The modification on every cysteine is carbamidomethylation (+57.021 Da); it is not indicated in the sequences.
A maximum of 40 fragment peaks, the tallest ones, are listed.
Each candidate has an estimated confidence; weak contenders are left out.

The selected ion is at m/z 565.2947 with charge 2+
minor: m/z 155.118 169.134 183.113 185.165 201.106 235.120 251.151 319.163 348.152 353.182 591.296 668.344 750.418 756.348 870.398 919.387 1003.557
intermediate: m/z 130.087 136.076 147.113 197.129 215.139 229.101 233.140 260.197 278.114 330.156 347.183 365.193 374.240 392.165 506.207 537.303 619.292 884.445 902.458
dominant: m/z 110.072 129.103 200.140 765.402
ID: NIHPMYNIK (99%)
Mass error: -0.1 ppm
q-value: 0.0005
Neutral mass: 1128.575 Da
Fragment assignments:
- 110.072: immonium H
- 129.103: y1-H2O
- 130.087: y1-NH3
- 136.076: immonium Y
- 147.113: y1
- 200.140: a2
- 201.106: int(PM-CO)
- 229.101: int(PM)
- 235.120: int(HP)
- 251.151: int(IH)
- 260.197: y2
- 278.114: int(YN)
- 347.183: b3-H2O
- 365.193: b3
- 374.240: y3
- 392.165: int(PMY)
- 506.207: int(PMYN)
- 537.303: y4
- 619.292: int(PMYNI)
- 668.344: y5
- 756.348: b6
- 765.402: y6
- 870.398: b7
- 902.458: y7

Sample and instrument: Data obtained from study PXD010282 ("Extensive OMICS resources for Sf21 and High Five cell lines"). Species listed for the study: Spodoptera frugiperda and Trichoplusia ni. The peptides come from proteins digested with trypsin. Charge deconvolution was applied to those fragments whose charge was readable.